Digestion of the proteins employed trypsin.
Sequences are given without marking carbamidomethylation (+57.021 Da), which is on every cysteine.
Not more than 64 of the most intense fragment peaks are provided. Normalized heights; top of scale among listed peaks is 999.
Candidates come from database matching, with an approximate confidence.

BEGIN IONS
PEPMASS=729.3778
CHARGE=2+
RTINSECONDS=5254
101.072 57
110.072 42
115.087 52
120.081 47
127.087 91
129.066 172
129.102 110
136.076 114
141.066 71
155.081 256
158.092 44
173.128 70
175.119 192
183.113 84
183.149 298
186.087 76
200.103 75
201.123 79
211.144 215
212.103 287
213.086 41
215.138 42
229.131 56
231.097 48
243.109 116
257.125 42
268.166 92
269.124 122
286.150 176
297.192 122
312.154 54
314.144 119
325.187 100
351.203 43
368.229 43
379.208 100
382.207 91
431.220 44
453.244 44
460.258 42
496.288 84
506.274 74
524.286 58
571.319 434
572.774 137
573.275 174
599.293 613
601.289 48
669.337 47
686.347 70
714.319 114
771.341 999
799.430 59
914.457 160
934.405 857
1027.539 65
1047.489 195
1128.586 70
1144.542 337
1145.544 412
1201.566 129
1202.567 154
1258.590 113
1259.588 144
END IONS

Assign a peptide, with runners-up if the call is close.
VTETLDLDPEVAR, near certain

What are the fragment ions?
y(1)-NH3+ = 158.092; a(2)+ = 173.128; y(1)+ = 175.119; b(2)-H2O+ = 183.113; b(2)+ = 201.123; y(2)-NH3+ = 229.131; b(3)-H2O+ = 312.154; y(5)+ = 571.319; y(6)+ = 686.347; y(7)+ = 799.430; y(8)+ = 914.457; y(9)+ = 1027.539; y(10)+ = 1128.586
Probably co-isolated: AGAGGPLYGDGYGFR, 2+, precursor 729.34. Ions: b(2)+ = 129.066; b(3)+ = 200.103; b(4)+ = 257.125; b(5)+ = 314.144; y(3)+ = 379.208; b(7)+ = 524.286; y(5)+ = 599.293; y(6)+ = 714.319; y(7)+ = 771.341; y(8)+ = 934.405; y(9)+ = 1047.489; y(10)+ = 1144.542; y(11)+ = 1201.566; y(12)+ = 1258.590